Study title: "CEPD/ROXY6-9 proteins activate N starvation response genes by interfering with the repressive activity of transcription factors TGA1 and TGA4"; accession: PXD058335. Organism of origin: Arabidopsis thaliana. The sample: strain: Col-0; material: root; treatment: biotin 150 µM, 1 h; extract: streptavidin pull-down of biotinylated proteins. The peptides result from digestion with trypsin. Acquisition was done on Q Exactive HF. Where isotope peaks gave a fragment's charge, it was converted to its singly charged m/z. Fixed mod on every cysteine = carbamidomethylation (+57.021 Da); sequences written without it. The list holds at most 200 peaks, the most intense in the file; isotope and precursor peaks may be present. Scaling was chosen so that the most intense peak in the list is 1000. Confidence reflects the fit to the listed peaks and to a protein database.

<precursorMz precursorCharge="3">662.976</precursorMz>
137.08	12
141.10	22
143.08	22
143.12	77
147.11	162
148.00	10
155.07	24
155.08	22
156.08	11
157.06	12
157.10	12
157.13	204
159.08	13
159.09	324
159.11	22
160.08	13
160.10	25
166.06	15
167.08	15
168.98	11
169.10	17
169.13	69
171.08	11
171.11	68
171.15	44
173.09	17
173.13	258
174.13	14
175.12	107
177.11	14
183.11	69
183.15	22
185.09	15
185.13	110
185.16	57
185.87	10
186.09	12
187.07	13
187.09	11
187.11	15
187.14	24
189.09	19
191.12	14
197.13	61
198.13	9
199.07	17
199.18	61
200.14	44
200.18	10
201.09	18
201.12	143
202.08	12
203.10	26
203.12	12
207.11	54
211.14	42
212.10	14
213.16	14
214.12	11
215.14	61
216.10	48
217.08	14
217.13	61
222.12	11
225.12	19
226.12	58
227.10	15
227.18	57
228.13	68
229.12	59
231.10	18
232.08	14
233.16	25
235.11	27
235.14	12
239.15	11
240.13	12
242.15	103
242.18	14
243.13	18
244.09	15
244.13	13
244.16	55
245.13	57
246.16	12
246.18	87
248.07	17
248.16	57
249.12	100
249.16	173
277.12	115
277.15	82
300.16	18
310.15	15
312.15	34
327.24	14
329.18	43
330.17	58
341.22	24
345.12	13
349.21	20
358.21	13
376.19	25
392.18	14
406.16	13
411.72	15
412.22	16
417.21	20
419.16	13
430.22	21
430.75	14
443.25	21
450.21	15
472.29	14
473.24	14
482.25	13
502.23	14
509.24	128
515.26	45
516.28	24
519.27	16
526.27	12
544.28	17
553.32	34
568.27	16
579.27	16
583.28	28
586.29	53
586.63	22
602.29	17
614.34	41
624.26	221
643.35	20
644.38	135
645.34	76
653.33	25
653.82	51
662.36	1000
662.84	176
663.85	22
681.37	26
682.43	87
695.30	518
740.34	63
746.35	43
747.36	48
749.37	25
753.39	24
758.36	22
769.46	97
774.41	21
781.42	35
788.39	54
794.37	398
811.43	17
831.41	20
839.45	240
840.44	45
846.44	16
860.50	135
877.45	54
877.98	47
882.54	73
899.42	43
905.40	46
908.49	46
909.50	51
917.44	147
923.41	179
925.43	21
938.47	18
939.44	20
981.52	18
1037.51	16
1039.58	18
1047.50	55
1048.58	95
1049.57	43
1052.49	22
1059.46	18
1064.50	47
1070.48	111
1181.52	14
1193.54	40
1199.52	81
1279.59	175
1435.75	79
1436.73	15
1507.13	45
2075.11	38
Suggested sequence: AIGLSCSVEFEVADCTTK
ID confidence: 99%
Also possible: none
Chemical formula: C83H135N21O31S2
Theoretical neutral mass: 1985.9074 Da
Bond coverage: 13 of 17
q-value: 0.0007
Stretches of unproven order: A1-I2, L4-C6, S7-V8
Ions assigned: y(1) at 147.11; a(2) at 157.13; b(2) at 185.13; b(3) at 242.15; y(2) at 248.16; internal EVA at 300.16; y(3) at 349.21; internal VEF at 376.19; internal EFE at 406.16; y(4) at 509.24; b(6) at 602.29; y(5) at 624.26; y(6) at 695.30; b(8) at 788.39; y(7) at 794.37; b(9)-H2O at 899.42; y(8)-H2O at 905.40; b(9) at 917.44; y(8) at 923.41; b(10) at 1064.50; y(9) at 1070.48; y(10)-H2O at 1181.52; b(11) at 1193.54; y(10) at 1199.52